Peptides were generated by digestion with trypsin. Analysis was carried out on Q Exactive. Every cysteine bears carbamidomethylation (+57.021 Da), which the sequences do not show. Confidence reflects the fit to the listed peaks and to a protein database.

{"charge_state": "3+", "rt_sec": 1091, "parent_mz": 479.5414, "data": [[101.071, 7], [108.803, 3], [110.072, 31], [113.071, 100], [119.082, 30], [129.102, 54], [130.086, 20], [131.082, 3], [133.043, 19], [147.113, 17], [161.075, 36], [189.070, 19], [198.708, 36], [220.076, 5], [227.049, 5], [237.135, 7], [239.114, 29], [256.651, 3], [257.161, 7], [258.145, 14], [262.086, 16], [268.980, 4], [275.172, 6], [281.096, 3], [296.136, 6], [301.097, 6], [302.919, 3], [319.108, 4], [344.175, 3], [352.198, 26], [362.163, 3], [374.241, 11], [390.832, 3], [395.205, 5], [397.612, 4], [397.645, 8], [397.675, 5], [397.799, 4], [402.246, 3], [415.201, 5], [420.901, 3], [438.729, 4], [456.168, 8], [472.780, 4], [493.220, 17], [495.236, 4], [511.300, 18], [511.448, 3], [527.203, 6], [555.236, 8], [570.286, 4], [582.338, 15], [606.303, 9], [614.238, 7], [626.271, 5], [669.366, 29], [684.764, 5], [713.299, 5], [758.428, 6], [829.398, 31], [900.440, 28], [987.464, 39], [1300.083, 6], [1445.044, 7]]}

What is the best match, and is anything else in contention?
GMTCSACSAHVQK, probability 99%

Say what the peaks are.
- 101.071: immonium Q
- 110.072: immonium H
- 129.102: y1-H2O
- 130.086: y1-NH3
- 133.043: immonium C(cam)
- 147.113: y1
- 161.075: a2
- 189.070: b2
- 257.161: y2-H2O
- 258.145: y2-NH3
- 275.172: y2
- 296.136: internal-SAH
- 301.097: internal-CSA-H2O
- 319.108: internal-CSA
- 374.241: y3
- 395.205: internal-SAHV
- 415.201: y7++
- 456.168: internal-CSAH
- 511.300: y4
- 582.338: y5
- 669.366: y6
- 829.398: y7
- 900.440: y8
- 987.464: y9

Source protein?
P-type Cu(2+) transporter (FUT82_06755, A0AAE6M7T5, Treponema phagedenis), residues 11 to 23; the same sequence is also encoded elsewhere (other genes: 1).

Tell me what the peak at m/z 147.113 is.
The peak at m/z 147.113 comes from y1, that is, the last residue (K), charge 1+.